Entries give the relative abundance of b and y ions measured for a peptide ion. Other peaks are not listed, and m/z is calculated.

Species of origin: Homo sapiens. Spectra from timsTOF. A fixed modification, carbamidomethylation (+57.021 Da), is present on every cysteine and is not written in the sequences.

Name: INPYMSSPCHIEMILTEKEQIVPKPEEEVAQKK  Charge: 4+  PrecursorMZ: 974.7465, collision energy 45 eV
325.187 298 b_3
488.250 643 b_4
529.280 663 y_9²⁺
641.854 432 y_11²⁺
793.355 999 b_7
876.481 634 y_15²⁺
1005.049 807 y_17²⁺
1137.534 788 b_19²⁺
1234.177 596 y_21²⁺
1282.700 528 y_11
1298.699 259 y_22²⁺

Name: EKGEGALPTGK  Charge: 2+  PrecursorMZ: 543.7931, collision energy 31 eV
305.182 729 y_3
515.319 467 y_5
572.267 175 b_6
685.352 219 b_7
772.420 379 y_8
782.404 539 b_8
829.441 999 y_9
940.473 233 b_10

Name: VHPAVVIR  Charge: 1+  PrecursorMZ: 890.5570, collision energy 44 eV
334.187 925 b_3
504.293 573 b_5
603.361 999 b_6
654.430 691 y_6
716.445 602 b_7

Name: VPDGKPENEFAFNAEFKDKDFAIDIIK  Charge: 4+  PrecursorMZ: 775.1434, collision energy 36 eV
301.200 394 y_5²⁺
483.730 802 b_9²⁺
488.308 394 y_4
497.272 503 b_5
601.392 467 y_5
672.429 226 y_6
726.909 379 y_12²⁺
819.497 547 y_7
826.948 539 y_14²⁺
837.410 328 b_8
883.970 394 y_15²⁺
934.524 379 y_8
957.504 452 y_16²⁺
993.023 999 y_17²⁺
1066.557 131 y_18²⁺
1184.558 255 b_11
1301.147 846 y_22²⁺

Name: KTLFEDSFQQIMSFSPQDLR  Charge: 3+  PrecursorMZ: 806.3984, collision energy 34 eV
597.303 876 y_10²⁺
619.345 278 b_5
628.341 947 y_5
661.332 855 y_11²⁺
715.373 999 y_6
734.372 927 b_6
734.861 927 b_12²⁺
778.377 639 b_13²⁺
862.442 546 y_7
949.474 340 y_8
1080.514 618 y_9
1224.589 237 b_10

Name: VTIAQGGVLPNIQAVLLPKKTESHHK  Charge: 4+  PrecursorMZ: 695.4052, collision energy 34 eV
385.245 764 b_4
508.263 289 y_4
513.303 488 b_5
602.844 397 y_10²⁺
627.346 295 b_7
708.920 475 y_12²⁺
726.414 295 b_8
744.438 644 y_13²⁺
808.468 385 y_14²⁺
839.499 548 b_9
865.010 578 y_15²⁺
922.031 999 y_16²⁺
970.557 427 y_17²⁺
1027.099 710 y_18²⁺
1050.594 205 b_11
1091.596 325 y_9
1133.655 217 y_21²⁺
1163.678 397 b_12
1204.680 54 y_10
1615.928 54 y_14

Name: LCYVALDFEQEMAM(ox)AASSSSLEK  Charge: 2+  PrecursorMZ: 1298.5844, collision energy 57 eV
274.122 509 b_2
437.185 423 b_3
476.271 999 y_4
536.254 327 b_4
607.291 519 b_5
650.336 202 y_6
737.368 855 y_7
808.405 490 y_8
879.442 279 y_9
982.470 375 b_8